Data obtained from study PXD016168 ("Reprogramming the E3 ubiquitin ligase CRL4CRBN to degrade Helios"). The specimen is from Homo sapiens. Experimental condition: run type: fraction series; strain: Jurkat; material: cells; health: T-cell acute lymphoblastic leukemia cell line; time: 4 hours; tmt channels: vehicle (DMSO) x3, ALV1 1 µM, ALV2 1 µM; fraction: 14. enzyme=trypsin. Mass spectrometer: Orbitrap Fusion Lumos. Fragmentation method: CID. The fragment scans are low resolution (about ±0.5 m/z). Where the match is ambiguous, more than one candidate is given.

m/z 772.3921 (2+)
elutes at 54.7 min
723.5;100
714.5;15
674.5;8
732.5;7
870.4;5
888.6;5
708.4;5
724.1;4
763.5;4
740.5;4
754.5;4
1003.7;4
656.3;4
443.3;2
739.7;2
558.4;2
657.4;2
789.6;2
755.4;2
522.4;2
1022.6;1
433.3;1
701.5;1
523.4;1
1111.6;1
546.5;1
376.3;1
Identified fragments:
y_1 +K(tmt) 376.3
y_2 +G 433.3
y_3 +L 546.5
y_4 +Q 674.5
y_6 +VD 888.6
y_7 +D 1003.7
b_4 656.3
b_6 +VD 870.4
b_8 +QL 1111.6
b_3-H3PO4 443.3
b_4-H3PO4 558.4
b_5-H3PO4 657.4
precursor-H3PO4++ 723.5
precursor-H2O++ 763.5
Assignment: (tmt)-GS(ph)SDVDQLGK(tmt)
Certainty: uncertain
Could also be: (tmt)-GSS(ph)DVDQLGK(tmt) - uncertain
Species: Homo sapiens | Neutral mass: 1542.770 Da